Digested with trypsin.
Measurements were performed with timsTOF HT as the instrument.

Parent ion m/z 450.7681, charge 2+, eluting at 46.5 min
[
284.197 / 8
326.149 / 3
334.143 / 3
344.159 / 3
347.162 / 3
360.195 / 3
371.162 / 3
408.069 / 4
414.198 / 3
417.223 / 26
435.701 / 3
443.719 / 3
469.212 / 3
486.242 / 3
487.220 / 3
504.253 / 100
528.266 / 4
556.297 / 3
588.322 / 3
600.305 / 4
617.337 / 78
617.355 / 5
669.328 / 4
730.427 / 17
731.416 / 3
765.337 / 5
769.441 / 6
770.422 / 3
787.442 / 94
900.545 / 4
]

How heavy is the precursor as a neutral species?
899.522 Da, where the mass equals 2 times (m/z − 1.00728).

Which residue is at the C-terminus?
R = arginine.

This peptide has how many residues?
Number of residues: 9.

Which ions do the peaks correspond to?
360.20 -> y3 +GQR, 417.22 -> y4 +G, 504.25 -> y5 +S, 617.34 -> y6 +L, 730.43 -> y7 +L, 787.44 -> y8 +G, 284.20 -> b3 +IGL, 486.24 -> y5-18, 600.31 -> y6-17, 770.42 -> y8-17

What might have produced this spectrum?
IGLLSGGQR (almost certain)

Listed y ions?
y3, y4, y5, y6, y7 and y8.

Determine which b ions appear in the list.
b3.

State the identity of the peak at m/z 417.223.
m/z 417.223 represents y4, namely the last 4 residues (GGQR), charge 1+.